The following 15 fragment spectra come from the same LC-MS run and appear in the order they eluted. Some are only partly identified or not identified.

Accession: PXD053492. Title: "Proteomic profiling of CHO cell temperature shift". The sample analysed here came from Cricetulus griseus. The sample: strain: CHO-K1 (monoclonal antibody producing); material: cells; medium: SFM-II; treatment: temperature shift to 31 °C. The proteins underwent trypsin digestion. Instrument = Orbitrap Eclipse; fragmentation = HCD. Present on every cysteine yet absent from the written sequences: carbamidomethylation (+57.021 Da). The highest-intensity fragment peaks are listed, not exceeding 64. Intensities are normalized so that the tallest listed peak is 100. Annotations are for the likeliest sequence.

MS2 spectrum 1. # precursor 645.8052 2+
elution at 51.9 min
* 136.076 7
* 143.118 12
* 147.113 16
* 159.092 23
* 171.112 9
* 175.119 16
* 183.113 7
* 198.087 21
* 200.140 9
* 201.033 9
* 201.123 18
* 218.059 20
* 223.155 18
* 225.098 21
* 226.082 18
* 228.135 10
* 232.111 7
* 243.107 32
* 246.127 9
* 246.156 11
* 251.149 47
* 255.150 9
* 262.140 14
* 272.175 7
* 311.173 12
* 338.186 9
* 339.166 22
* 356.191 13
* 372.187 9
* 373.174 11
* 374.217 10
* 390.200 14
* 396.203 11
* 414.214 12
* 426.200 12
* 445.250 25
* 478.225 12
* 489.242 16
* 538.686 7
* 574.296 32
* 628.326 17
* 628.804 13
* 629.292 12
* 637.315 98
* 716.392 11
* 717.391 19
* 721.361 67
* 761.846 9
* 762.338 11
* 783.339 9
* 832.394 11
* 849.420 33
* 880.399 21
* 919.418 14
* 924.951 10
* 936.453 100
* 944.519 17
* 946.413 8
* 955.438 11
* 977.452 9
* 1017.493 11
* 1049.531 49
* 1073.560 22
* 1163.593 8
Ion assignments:
147.113	y(1) +K
262.140	y(2) +D
390.200	y(3) +Q
717.391	y(6) +N(deam)LV
944.519	y(8) +NL
1073.560	y(9) +E
218.059	b(2) +GC
372.187	y(3)-H2O
373.174	y(3)-NH3
Possible sequences: {"GCENLN(deam)LVQDK": "possible", "GCEN(deam)LNLVQDK": "unlikely"}
Precursor neutral mass: 1289.596 Da

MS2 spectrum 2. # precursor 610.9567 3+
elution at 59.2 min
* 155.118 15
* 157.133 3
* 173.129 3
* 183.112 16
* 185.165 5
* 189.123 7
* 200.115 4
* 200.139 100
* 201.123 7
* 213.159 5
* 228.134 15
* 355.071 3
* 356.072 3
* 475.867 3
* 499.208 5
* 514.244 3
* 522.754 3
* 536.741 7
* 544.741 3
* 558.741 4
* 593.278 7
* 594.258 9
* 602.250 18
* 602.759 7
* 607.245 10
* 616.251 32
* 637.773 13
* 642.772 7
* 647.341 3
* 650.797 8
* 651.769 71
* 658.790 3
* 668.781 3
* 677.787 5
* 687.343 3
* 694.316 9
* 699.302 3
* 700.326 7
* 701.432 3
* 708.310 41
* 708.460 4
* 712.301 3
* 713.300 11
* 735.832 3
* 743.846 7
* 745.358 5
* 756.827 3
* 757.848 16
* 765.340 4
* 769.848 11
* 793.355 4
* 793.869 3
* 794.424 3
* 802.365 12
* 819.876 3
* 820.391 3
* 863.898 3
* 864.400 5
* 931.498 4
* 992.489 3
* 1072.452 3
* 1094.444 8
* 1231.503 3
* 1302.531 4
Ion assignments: -
Possible sequences: no confident match
Precursor neutral mass: 1829.848 Da

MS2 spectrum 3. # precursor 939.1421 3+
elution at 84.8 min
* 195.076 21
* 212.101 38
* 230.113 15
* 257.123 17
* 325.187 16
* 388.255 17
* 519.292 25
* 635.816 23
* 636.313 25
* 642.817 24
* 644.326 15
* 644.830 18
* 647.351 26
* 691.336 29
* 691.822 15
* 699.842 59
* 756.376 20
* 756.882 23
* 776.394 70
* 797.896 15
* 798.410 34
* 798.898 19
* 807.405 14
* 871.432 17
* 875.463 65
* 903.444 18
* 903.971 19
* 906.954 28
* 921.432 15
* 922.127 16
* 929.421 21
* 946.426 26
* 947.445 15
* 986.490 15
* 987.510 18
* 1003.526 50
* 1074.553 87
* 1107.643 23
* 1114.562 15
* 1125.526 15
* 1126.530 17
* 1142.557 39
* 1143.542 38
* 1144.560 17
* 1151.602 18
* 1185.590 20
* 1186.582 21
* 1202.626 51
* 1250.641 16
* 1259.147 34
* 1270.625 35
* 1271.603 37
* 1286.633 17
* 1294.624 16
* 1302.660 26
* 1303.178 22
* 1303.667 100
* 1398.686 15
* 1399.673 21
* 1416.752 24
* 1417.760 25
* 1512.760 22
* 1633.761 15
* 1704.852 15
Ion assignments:
388.255	y(3) +QLK
519.292	y(4) +M
647.351	y(5) +Q
776.394	y(6) +E
875.463	y(7) +V
1003.526	y(8) +Q
1074.553	y(9) +A
1202.626	y(10) +Q
1303.667	y(11) +T
1416.752	y(12) +L
1151.602	y(19)^2
1259.147	y(21)^2 +TN
1302.660	y(22)^2 +S
212.101	b(2) +NP
946.426	b(8)
1142.557	b(10) +PV
1271.603	b(11) +Q(deam)
636.313	b(11)^2
1399.673	b(12) +Q
1512.760	b(13) +L
756.882	b(13)^2
807.405	b(14)^2 +T
871.432	b(15)^2 +Q
906.954	b(16)^2 +A
986.490	y(8)-NH3
1185.590	y(10)-NH3
1286.633	y(11)-NH3
1250.641	y(21)-NH3^2
195.076	b(2)-NH3
929.421	b(8)-NH3
1125.526	b(10)-NH3
691.336	b(12)-H2O^2
691.822	b(12)-NH3^2
798.410	b(14)-H2O^2
798.898	b(14)-NH3^2
1114.562	a(10)
230.113	int TQ
1126.530	b(10)-NH3 isotope
1417.760	y(12) isotope
Possible sequences: {"NPSTNFREPVQ(deam)QLTQAQVEQMQLK": "possible", "NPSTNFREPVQQ(deam)LTQAQVEQMQLK": "unlikely"}
Precursor neutral mass: 2814.404 Da

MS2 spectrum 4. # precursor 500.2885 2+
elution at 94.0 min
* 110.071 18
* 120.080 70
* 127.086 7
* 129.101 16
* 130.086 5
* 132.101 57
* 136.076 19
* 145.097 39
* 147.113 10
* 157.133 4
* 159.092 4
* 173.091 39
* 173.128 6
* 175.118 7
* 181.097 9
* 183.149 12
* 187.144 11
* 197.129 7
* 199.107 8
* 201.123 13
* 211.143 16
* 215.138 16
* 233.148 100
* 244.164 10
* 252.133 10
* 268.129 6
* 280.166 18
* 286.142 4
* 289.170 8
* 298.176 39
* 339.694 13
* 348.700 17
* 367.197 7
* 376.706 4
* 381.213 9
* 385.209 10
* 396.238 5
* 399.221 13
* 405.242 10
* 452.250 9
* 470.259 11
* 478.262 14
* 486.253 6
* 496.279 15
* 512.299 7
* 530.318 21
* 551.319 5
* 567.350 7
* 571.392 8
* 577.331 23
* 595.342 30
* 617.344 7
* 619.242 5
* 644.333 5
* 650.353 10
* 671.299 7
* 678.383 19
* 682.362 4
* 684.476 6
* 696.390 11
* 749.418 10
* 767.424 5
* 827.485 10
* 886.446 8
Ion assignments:
132.101	y(1) +L
233.148	y(2) +T
530.318	y(5) +PTV
617.344	y(6) +S
827.485	y(8) +PL
173.091	b(2) +AT
470.259	b(5) +PLS
767.424	b(8) +PTV
215.138	y(2)-H2O
512.299	y(5)-H2O
252.133	b(3)-H2O
452.250	b(5)-H2O
650.353	b(7)-H2O
749.418	b(8)-H2O
145.097	a(2)
280.166	int PLS-H2O
298.176	int PLS
385.209	int SPTV
399.221	int TPLS
496.279	int PLSPT
595.342	int PLSPTV
Possible sequences: {"ATPLSPTVTL": "confident"}
Formula: C45H78N10O15 | Calculated monoisotopic mass: 998.5648 Da | Precursor error: -2.4 ppm | Matched intensity: 51% | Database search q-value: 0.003 | Protein's organism: Cricetulus griseus | Precursor neutral mass: 998.562 Da

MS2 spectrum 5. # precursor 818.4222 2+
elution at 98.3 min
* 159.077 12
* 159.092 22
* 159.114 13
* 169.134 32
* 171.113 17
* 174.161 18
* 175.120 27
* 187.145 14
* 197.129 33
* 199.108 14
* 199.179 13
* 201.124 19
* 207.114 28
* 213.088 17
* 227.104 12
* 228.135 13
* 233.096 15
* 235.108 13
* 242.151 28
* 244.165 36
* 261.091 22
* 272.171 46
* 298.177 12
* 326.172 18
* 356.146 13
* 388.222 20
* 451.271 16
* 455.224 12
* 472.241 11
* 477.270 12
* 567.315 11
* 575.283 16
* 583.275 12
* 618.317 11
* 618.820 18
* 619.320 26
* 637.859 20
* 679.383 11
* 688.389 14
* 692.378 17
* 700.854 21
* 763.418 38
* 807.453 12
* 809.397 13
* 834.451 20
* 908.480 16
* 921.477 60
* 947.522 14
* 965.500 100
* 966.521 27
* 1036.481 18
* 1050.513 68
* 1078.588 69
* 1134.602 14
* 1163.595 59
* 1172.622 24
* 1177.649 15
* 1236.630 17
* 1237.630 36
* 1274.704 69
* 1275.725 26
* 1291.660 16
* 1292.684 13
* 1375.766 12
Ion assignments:
175.120	y(1) +R
692.378	y(6)
763.418	y(7) +A
834.451	y(8) +A
921.477	y(9) +S
1050.513	y(10) +E
1163.595	y(11) +L
1291.660	y(12) +Q
472.241	b(4)
213.088	b(2)-H2O
326.172	b(3)-H2O
567.315	b(5)-H2O
809.397	precursor-NH3^2
Possible sequences: {"ETLQLESAAEAAFVR via the M+1 peak": "confident"}
Formula: C71H115N19O25 | Calculated monoisotopic mass: 1633.8312 Da | Matched intensity: 25% | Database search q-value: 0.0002 | Protein's organism: Cricetulus griseus | Precursor neutral mass: 1634.830 Da (M+1 peak)

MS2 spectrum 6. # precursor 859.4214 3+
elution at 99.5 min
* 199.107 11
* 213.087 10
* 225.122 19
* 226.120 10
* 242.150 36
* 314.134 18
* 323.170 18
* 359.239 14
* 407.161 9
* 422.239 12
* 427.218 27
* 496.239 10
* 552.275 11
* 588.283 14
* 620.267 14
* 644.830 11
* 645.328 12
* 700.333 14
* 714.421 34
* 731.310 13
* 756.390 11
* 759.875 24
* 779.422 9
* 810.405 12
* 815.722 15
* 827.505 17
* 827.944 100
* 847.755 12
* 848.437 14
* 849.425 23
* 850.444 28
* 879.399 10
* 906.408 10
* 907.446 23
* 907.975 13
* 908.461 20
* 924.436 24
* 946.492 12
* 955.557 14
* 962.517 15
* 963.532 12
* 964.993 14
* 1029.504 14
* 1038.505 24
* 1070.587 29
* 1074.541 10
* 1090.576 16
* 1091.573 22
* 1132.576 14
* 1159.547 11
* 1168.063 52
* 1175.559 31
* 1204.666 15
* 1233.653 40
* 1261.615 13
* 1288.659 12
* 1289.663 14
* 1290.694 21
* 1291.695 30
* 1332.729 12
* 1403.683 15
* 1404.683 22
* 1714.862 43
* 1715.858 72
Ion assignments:
226.120	y(3)^2 +FER
552.275	y(4) +T
907.446	y(7) +NQI
1038.505	y(8) +M
1175.559	y(9) +H
588.283	y(9)^2
1288.659	y(10) +I
644.830	y(10)^2
1403.683	y(11) +D
1714.862	y(14) +PTI
964.993	y(16)^2 +N(deam)V
1029.504	y(17)^2 +E
1168.063	y(20)^2 +GGY
242.150	b(2) +IQ
849.425	y(14)-NH3^2
1159.547	y(20)-NH3^2
225.122	b(2)-NH3
407.161	int GGYE
427.218	int PTID
496.239	int IHMN
645.328	y(10)^2 isotope
1289.663	y(10) isotope
1404.683	y(11) isotope
1715.858	y(14) isotope
Possible sequences: {"IQGGYEN(deam)VPTIDIHMNQITFER": "probable"}
Formula: C113H174N30O37S | Calculated monoisotopic mass: 2575.2377 Da | Precursor error: +1.8 ppm | Matched intensity: 41% | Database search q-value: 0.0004 | Precursor neutral mass: 2575.242 Da

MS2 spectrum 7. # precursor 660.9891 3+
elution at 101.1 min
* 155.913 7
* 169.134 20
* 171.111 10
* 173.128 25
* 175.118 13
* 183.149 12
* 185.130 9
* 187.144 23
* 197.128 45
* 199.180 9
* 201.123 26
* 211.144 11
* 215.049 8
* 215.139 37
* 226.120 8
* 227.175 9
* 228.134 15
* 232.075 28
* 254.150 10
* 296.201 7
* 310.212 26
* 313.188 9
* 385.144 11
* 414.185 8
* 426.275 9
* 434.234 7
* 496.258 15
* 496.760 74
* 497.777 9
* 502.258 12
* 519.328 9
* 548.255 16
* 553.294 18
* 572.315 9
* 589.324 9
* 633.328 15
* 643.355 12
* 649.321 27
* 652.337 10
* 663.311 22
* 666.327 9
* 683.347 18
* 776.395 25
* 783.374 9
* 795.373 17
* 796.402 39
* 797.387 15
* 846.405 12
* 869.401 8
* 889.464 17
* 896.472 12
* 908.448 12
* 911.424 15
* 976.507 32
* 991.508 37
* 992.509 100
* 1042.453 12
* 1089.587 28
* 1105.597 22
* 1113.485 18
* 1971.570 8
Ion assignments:
649.321	y(5)
796.402	y(6) +F
911.424	y(7) +D
1042.453	y(8) +M
1113.485	y(9) +A
228.134	b(2) +LN
683.347	b(7)
548.255	y(9)-H2O^2
666.327	b(7)-NH3
Possible sequences: {"LNQAGAQIAAMDFPEFEK via the M+1 peak": "probable"}
Formula: C88H134N22O28S | Calculated monoisotopic mass: 1978.9459 Da | Matched intensity: 15% | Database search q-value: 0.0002 | Protein's organism: Cricetulus griseus | Precursor neutral mass: 1979.945 Da (M+1 peak)

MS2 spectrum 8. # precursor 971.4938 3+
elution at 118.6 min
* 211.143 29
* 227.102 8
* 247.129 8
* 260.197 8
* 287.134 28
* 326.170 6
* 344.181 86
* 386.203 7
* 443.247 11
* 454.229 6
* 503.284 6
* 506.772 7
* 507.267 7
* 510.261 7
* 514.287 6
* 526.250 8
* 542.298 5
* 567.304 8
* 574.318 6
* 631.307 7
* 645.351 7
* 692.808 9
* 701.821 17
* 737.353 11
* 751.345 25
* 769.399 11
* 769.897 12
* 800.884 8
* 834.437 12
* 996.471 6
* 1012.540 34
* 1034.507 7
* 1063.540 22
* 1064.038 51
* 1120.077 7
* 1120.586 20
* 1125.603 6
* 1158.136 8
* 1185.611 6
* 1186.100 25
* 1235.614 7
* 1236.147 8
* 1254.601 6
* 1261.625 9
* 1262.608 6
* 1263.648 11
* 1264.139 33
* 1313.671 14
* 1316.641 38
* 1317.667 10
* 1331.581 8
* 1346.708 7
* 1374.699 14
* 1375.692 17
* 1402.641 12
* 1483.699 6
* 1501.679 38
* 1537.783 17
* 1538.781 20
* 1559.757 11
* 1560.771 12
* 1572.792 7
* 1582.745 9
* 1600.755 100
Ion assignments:
1261.625	y(11)
631.307	y(11)^2
1374.699	y(12) +I
1560.771	y(13) +W
1012.540	y(17)^2
1537.783	b(12)
769.399	b(12)^2
1063.540	b(18)^2
769.897	b(12)^2 isotope
1064.038	b(18)^2 isotope
1375.692	y(12) isotope
1538.781	b(12) isotope
Possible sequences: {"QRATFFHHRGLWIPGYSAFELYSK via the M+1 peak": "possible"}
Precursor neutral mass: 2911.460 Da (M+1 peak)

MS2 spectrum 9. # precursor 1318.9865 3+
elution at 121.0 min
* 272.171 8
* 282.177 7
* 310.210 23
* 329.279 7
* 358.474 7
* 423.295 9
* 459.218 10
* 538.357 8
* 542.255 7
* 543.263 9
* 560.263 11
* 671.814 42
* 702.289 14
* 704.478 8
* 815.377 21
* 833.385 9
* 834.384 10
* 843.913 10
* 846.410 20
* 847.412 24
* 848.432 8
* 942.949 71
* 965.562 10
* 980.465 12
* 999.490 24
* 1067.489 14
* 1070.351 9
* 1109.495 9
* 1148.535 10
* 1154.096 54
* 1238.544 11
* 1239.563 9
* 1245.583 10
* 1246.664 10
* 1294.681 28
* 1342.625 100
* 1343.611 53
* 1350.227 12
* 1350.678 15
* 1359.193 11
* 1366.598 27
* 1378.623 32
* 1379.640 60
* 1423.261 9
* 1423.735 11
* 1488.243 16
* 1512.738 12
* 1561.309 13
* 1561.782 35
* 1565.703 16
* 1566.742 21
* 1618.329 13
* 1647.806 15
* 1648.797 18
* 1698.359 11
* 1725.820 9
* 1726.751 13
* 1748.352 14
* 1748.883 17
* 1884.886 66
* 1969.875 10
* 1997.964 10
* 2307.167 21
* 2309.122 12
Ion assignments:
1148.535	y(9)
1245.583	y(10) +P
1342.625	y(11) +P
671.814	y(11)^2
1512.738	y(13) +GL
843.913	y(15)^2 +SS
1884.886	y(17) +PT
942.949	y(17)^2
1997.964	y(18) +L
999.490	y(18)^2
2307.167	y(21) +PVL
1154.096	y(21)^2
1294.681	y(24)^2 +PAL
1359.193	y(25)^2 +Q(deam)
1423.735	y(26)^2 +E
1488.243	y(27)^2 +E
1561.782	y(28)^2 +F
1618.329	y(29)^2 +I
1698.359	y(30)^2 +C
1748.883	y(31)^2 +T
459.218	b(5)
560.263	b(6) +T
833.385	b(8) +CI
980.465	b(9) +F
1109.495	b(10) +E
1238.544	b(11) +E
1350.227	y(25)-H2O^2
1350.678	y(25)-NH3^2
542.255	b(6)-H2O
702.289	b(7)-H2O
815.377	b(8)-H2O
310.210	int LPV
423.295	int LPVL
834.384	b(8) isotope
Possible sequences: {"SGSVQTCIFEEQ(deam)PALPVLLPTSSGLPPGWEEKQDEK": "likely", "SGSVQTCIFEEQPALPVLLPTSSGLPPGWEEKQDEK via the M+1 peak": "unlikely"}
Precursor neutral mass: 3953.938 Da

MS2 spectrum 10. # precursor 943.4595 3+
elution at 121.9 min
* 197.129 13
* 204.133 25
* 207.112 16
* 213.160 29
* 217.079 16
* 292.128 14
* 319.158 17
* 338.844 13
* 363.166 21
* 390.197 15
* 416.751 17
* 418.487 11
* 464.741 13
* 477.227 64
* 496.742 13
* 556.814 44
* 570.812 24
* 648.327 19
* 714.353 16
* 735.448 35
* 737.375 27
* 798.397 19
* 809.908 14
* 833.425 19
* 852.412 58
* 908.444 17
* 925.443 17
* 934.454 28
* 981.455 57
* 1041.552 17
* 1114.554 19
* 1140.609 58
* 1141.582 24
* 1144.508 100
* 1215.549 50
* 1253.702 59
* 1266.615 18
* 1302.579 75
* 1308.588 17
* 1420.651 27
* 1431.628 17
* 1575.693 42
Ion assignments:
204.133	y(2) +GK
319.158	y(3) +D
390.197	y(4) +A
477.227	y(5) +S
737.375	y(7) +FL
852.412	y(8) +D
981.455	y(9) +E
1144.508	y(10) +Y
1215.549	y(11) +A
1302.579	y(12) +S
1431.628	y(13) +E
1575.693	y(15) +GS
213.160	b(2) +VL
833.425	b(7)
1140.609	b(10) +PPL
570.812	b(10)^2
1253.702	b(11) +I
735.448	b(7)-H3PO4
416.751	b(8)-H3PO4^2
217.079	int SE
Possible sequences: {"VLS(ph)PLRSPPLIGSESAYEDFLSADGK": "likely", "VLSPLRS(ph)PPLIGSESAYEDFLSADGK": "unlikely"}
Precursor neutral mass: 2827.357 Da

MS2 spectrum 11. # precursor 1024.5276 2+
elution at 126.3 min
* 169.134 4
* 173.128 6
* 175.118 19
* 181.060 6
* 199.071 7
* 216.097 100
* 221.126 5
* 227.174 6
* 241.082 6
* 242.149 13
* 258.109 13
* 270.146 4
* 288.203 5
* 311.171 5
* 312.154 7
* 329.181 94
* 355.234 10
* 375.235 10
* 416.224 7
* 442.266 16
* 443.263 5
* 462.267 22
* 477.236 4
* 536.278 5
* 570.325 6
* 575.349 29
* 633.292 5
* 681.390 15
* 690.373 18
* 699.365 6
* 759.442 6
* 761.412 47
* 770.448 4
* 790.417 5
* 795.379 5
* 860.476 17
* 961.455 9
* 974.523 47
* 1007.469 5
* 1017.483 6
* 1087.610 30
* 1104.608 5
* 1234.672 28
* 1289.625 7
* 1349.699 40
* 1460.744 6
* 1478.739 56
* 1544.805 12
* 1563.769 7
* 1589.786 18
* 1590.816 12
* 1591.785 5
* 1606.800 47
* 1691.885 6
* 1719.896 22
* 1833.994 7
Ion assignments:
175.118	y(1) +R
288.203	y(2) +L
375.235	y(3) +S
462.267	y(4) +S
575.349	y(5) +L
690.373	y(6) +D
761.412	y(7) +A
860.476	y(8) +V
974.523	y(9) +N
1087.610	y(10) +L
1234.672	y(11) +F
1349.699	y(12) +D
1478.739	y(13) +E
1606.800	y(14) +Q
1719.896	y(15) +L
216.097	b(2) +SQ
329.181	b(3) +L
442.266	b(4) +L
570.325	b(5) +Q
699.365	b(6) +E
961.455	b(8) +DF
1460.744	y(13)-H2O
1589.786	y(14)-NH3
795.379	y(14)-NH3^2
199.071	b(2)-NH3
311.171	b(3)-H2O
312.154	b(3)-NH3
227.174	int LL
242.149	int QL
258.109	int QE
355.234	int QLL
Possible sequences: {"SQLLQEDFLNVADLSSLR": "confident"}
Formula: C89H146N24O31 | Calculated monoisotopic mass: 2047.0586 Da | Precursor error: -8.8 ppm | Matched intensity: 83% | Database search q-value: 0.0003 | Protein's organism: Cricetulus griseus | Precursor neutral mass: 2047.041 Da

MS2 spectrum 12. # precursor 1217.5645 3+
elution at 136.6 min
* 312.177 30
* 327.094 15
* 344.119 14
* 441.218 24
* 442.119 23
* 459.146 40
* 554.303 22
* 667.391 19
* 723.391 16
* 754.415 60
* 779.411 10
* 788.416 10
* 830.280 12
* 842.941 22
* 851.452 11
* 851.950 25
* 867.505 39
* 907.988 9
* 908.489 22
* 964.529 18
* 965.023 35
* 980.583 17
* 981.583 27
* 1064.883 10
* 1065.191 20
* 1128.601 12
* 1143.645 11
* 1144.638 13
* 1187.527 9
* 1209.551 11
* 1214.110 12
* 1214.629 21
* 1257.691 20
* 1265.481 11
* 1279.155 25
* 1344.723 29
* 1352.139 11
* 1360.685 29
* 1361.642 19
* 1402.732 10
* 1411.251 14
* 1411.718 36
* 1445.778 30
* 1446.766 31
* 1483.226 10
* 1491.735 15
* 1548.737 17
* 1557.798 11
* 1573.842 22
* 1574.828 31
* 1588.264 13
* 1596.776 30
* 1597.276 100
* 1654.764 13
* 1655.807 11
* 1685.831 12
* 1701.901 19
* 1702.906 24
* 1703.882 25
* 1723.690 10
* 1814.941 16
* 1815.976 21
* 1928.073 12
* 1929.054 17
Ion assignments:
312.177	y(2) +HR
441.218	y(3) +E
554.303	y(4) +L
667.391	y(5) +L
754.415	y(6) +S
867.505	y(7) +L
980.583	y(8) +L
1143.645	y(9) +Y
1257.691	y(10) +N
1344.723	y(11) +S
1445.778	y(12) +T
723.391	y(12)^2
1573.842	y(13) +Q
1701.901	y(14) +Q
851.452	y(14)^2
1814.941	y(15) +L
907.988	y(15)^2
1928.073	y(16) +L
964.529	y(16)^2
1128.601	y(19)^2 +N(deam)NV
1214.629	y(21)^2 +GD
1279.155	y(22)^2 +E
1360.685	y(23)^2 +Y
1596.776	y(27)^2
344.119	b(3) +NDN
459.146	b(4) +D
830.280	b(7) +PNC
842.941	y(14)-NH3^2
1588.264	y(27)-NH3^2
327.094	b(3)-NH3
442.119	b(4)-NH3
965.023	y(16)^2 isotope
1597.276	y(27)^2 isotope
1702.906	y(14) isotope
Possible sequences: {"NDNDPNCTYEGDN(deam)NVLLQQTSNYLLSLLEHR": "possible", "NDNDPNCTYEGDNN(deam)VLLQQTSNYLLSLLEHR": "unlikely", "NDNDPNCTYEGDNNVLLQQ(deam)TSNYLLSLLEHR": "unlikely"}
Protein's organism: Cricetulus griseus | Precursor neutral mass: 3649.672 Da

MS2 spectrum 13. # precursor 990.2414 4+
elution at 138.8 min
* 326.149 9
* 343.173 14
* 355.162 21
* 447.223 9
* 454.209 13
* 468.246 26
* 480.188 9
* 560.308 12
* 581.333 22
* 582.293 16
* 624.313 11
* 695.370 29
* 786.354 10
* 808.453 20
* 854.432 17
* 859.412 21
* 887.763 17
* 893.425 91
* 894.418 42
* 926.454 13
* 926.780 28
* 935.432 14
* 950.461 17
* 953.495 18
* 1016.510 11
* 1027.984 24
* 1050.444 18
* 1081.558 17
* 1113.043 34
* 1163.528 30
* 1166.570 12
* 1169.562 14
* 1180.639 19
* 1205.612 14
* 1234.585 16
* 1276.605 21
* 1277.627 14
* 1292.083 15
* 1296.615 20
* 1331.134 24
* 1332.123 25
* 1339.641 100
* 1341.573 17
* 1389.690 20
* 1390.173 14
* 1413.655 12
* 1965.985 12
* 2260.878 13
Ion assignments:
447.223	y(4)
560.308	y(5) +L
935.432	y(8) +EMD
1050.444	y(9) +D
1163.528	y(10) +I
1276.605	y(11) +L
1413.655	y(12) +H
1027.984	y(18)^2
1113.043	y(20)^2 +GI
1339.641	y(24)^2
893.425	y(24)^3
926.454	y(25)^3 +V
582.293	b(5)
695.370	b(6) +L
808.453	b(7) +L
1081.558	b(9) +SW
1180.639	b(10) +V
1331.134	y(24)-NH3^2
326.149	int PNN
355.162	int PQE
454.209	int PNNQ
468.246	int PQEL
581.333	int PQELL
624.313	int PNNQGI
Possible sequences: {"LNPQELLSWVVPNNQGIAQEEALHLIDEMDLNADK via the M+1 peak": "likely", "LNPQELLSWVVPNN(deam)QGIAQEEALHLIDEMDLNADK": "unlikely"}
Precursor neutral mass: 3956.936 Da (M+1 peak)

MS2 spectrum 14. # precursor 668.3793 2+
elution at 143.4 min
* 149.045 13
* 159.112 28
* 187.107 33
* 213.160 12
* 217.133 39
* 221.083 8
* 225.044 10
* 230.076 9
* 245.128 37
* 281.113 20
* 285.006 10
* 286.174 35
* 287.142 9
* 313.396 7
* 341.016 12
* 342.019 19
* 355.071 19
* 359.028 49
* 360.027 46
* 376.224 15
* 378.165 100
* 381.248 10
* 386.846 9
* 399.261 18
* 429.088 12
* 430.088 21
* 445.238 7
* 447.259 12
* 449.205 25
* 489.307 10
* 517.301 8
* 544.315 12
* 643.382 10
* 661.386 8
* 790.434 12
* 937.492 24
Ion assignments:
281.113	y(2) +FD
378.165	y(3) +P
449.205	y(4) +A
937.492	y(8)
187.107	b(2) +SV
286.174	b(3) +V
399.261	b(4) +L
661.386	b(6) +YV
381.248	b(4)-H2O
544.315	b(5)-H2O
643.382	b(6)-H2O
159.112	a(2)
213.160	int VL
217.133	int PF-CO
245.128	int PF
376.224	int VLY
489.307	int LYVI
Possible sequences: {"SVVLYVILAPFD": "confident"}
Formula: C66H102N12O17 | Calculated monoisotopic mass: 1334.7486 Da | Precursor error: -3.4 ppm | Matched intensity: 60% | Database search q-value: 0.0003 | Protein's organism: Cricetulus griseus | Precursor neutral mass: 1334.744 Da

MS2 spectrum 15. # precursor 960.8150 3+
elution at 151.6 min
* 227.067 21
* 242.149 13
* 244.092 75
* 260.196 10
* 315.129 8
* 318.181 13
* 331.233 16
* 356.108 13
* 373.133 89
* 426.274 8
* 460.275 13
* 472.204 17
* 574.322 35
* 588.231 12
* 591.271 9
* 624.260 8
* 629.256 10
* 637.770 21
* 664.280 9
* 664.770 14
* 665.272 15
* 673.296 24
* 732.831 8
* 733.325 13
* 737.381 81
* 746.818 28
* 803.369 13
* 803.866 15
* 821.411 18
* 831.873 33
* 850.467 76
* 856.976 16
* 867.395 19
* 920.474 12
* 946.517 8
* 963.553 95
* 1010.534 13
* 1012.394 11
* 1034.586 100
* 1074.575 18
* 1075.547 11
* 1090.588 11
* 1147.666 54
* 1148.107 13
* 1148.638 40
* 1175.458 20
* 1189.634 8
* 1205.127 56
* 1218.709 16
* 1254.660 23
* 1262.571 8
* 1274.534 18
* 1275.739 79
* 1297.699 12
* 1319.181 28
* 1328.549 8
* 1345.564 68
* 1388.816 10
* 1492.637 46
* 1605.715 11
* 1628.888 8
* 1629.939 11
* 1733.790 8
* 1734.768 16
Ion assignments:
260.196	y(2) +LK
331.233	y(3) +A
460.275	y(4) +E
574.322	y(5) +N
737.381	y(6) +Y
850.467	y(7) +I
963.553	y(8) +L
1034.586	y(9) +A
1147.666	y(10) +L
1218.709	y(11) +A
1275.739	y(12) +G
1388.816	y(13) +L
1010.534	y(18)^2
1074.575	y(19)^2 +Q
1148.107	y(20)^2 +F
1205.127	y(21)^2 +N
1254.660	y(22)^2 +V
1319.181	y(23)^2 +E
244.092	b(2) +DQ
373.133	b(3) +E
472.204	b(4) +V
733.325	b(6) +NF
1012.394	b(8) +QE(na)
1175.458	b(9) +Y
1274.534	b(10) +V
1345.564	b(11) +A
1492.637	b(12) +F
1605.715	b(13) +L
1733.790	b(15) +GA
946.517	y(8)-NH3
227.067	b(2)-NH3
356.108	b(3)-NH3
1328.549	b(11)-NH3
242.149	int LGA
315.129	int NEA
318.181	int VAF
Possible sequences: {"DQEVNFQEYVAFLGALALIYNEALK, carrying a sodium ion in place of a proton (+21.982 Da) at an undetermined site": "probable"}
Precursor neutral mass: 2879.423 Da